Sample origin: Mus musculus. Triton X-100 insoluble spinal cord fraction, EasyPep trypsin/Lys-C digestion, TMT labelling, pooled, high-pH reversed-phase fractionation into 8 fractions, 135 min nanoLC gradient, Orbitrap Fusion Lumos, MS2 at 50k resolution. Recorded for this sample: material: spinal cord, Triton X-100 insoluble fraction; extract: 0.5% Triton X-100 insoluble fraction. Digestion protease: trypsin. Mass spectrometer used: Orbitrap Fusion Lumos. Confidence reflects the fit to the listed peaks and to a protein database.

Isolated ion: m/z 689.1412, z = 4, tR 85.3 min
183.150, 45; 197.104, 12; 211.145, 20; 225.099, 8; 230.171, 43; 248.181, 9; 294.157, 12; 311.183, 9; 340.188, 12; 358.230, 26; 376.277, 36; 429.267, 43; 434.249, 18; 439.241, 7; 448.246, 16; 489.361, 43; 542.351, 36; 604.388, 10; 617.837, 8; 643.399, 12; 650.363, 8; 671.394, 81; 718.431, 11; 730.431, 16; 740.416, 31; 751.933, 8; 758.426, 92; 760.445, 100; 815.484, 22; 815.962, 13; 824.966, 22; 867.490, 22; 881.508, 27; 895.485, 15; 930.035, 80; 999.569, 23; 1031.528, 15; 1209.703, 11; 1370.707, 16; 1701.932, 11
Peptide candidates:
* (+229.16)-QALESHPLEPGRPLPSPNDLK(+229.16) 99%
Modified residues: a TMT 6/10/11-plex tag on the N-terminus and a TMT 6/10/11-plex tag on K21 | Precursor error: +2.9 ppm | Explained intensity: 92% | Cleavages seen: 16 of 20 | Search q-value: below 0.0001 | Protein match: 1-phosphatidylinositol 4,5-bisphosphate phosphodiesterase (Plcb4, Q91UZ1) | Protein positions: 435-455 | Protein's organism: Mus musculus | Residues the ladder does not order: P10-R12, P13-L14, P15-S16
Peak labels: 183.150 is PL-CO internal; 197.104 is SH-CO internal; 211.145 is PL internal; 225.099 is SH internal; 230.171 is cleaved tag; 311.183 is PGR internal; 340.188 is PLE internal; 358.230 is b1; 376.277 is y1; 429.267 is b2; 439.241 is b6-H2O++; 448.246 is b6++; 489.361 is y2; 542.351 is b3; 604.388 is y3; 617.837 is b9++; 643.399 is a4; 650.363 is PLEPGR internal; 671.394 is b4; 718.431 is y4; 730.431 is a5; 740.416 is b5-H2O; 751.933 is y12-NH3++; 758.426 is b5; 760.445 is y12++; 815.484 is y5; 815.962 is y13-H2O++; 824.966 is y13++; 867.490 is a6; 881.508 is y14++; 895.485 is b6; 930.035 is y15++; 999.569 is y7; 1209.703 is y9